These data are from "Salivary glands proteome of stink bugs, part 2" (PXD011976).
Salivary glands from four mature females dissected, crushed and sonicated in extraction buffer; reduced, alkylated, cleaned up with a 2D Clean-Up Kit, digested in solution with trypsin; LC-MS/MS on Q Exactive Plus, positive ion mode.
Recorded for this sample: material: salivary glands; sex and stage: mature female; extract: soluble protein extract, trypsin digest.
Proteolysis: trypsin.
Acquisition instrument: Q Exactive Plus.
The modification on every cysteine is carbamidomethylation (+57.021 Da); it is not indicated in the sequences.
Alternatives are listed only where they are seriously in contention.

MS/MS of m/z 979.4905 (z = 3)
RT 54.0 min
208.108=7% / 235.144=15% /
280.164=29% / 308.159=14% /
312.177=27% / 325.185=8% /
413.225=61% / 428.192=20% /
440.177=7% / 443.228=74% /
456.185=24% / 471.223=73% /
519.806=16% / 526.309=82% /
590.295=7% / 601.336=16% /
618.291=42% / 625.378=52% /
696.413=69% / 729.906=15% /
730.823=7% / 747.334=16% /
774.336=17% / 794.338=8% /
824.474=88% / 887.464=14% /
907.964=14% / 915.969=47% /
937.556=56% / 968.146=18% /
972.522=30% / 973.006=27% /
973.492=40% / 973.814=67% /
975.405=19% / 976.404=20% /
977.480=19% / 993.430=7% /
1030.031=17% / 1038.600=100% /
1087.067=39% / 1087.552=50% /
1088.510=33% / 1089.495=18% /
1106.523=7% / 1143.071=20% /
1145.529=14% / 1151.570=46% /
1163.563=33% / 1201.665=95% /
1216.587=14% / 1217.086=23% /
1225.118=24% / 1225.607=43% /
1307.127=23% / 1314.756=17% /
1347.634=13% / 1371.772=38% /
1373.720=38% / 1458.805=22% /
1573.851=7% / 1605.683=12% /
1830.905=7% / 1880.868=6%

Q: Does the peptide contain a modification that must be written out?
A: None.

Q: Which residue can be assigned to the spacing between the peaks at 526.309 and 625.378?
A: Taking the difference yields 99.069, in agreement with valine (V), residue mass 99.068.

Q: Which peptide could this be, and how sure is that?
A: QPVYFENDLGSNNSGLYTLQAVLTHR - 0.99

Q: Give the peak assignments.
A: y2 at 312.177 | y3 at 413.225 | y4 at 526.309 | y5 at 625.378 | y6 at 696.413 | y7 at 824.474 | y8 at 937.556 | y9 at 1038.600 | y9 2+ at 519.806 | y10 at 1201.665 | y10 2+ at 601.336 | y11 at 1314.756 | y12 at 1371.772 | y13 at 1458.805 | y13 2+ at 729.906 | y16 2+ at 887.464 | y17 2+ at 915.969 | y18 2+ at 972.522 | y19 2+ at 1030.031 | y21 2+ at 1151.570 | y22 2+ at 1225.118 | b3 at 325.185 | b8 at 993.430 | b9 at 1106.523 | y21-NH3 2+ at 1143.071 | y22-NH3 2+ at 1216.587 | b2-H2O at 208.108 | b3-NH3 at 308.159 | b4-NH3 at 471.223 | b5-NH3 at 618.291 | b6-NH3 at 747.334 | b8-NH3 at 976.404 | b9-H2O at 1088.510 | b9-NH3 at 1089.495 | b10-H2O at 1145.529 | b15-NH3 at 1605.683 | precursor-H2O 3+ at 973.492 | precursor-NH3 3+ at 973.814 | int(YFE) at 440.177 | y22-NH3 2+ isotope at 1217.086